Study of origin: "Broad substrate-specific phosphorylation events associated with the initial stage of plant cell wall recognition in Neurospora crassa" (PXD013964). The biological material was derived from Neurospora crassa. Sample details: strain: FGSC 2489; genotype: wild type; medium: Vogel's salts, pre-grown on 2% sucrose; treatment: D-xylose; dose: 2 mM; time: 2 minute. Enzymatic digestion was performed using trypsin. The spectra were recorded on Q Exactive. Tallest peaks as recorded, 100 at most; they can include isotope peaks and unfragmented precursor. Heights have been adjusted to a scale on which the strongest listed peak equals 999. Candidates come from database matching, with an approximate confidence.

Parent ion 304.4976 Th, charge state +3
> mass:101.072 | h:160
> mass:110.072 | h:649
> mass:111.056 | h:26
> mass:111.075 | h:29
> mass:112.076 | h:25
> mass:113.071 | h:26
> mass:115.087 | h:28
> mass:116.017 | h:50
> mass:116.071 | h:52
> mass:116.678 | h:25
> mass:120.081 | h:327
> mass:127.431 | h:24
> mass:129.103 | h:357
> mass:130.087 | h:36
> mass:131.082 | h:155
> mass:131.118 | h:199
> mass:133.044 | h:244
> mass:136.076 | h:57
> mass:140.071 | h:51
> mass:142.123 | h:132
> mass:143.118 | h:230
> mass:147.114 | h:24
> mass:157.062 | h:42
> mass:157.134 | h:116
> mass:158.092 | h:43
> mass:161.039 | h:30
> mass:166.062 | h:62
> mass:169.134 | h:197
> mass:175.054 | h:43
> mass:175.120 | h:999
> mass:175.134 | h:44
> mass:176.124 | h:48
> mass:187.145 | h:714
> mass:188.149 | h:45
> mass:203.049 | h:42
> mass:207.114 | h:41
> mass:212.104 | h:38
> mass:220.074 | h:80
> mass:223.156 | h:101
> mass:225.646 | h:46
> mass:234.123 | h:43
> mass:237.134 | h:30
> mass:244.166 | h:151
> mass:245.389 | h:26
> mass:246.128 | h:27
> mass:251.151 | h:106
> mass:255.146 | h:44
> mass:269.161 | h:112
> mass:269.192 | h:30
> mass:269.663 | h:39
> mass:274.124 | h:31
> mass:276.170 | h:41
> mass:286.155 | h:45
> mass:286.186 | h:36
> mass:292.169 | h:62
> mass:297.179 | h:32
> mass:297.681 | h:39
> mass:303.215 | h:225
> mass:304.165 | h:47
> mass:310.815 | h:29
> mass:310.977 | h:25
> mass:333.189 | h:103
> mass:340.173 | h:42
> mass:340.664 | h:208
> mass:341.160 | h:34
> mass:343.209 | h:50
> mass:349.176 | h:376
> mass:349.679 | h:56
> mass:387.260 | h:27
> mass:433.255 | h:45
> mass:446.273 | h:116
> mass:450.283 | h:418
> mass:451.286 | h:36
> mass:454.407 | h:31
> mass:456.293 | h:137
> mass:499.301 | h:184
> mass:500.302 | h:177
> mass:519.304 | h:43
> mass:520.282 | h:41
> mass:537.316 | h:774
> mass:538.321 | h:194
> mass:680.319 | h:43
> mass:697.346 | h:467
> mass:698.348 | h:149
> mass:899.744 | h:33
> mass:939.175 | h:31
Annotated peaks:
Imm-F: 120.081
Imm-C(cam): 133.044
y(1)-NH3: 158.092
y(1): 175.120
y(1) isotope: 176.124
a(2): 187.145
a(2) isotope: 188.149
y(3)²⁺: 225.646
int. IC(cam)-CO: 246.128
y(4)²⁺: 269.161
y(4)²⁺ isotope: 269.663
int. IC(cam): 274.124
int. FK: 276.170
y(2)-NH3: 286.186
y(5)-H2O²⁺: 340.173
y(5)-NH3²⁺: 340.664
y(5)²⁺: 349.176
y(5)²⁺ isotope: 349.679
y(3)-NH3: 433.255
y(3): 450.283
y(3) isotope: 451.286
y(4)-H2O: 519.304
y(4): 537.316
y(4) isotope: 538.321
y(5)-NH3: 680.319
y(5): 697.346
y(5) isotope: 698.348
Best hit: TIC(cam)SFKR (prob. 99%)
Formula: C39H66N12O11S
Theoretical neutral mass: 910.4695 Da
Mass error: +1.6 ppm
Matched intensity: 53%
Cleavages seen: 4 of 6
Protein match: RNA-binding La domain-containing protein (NCU08295, Q7SA91)
Protein positions: 120-126
Organism: Neurospora crassa
Order taken from the database: T1-I2, F5-K6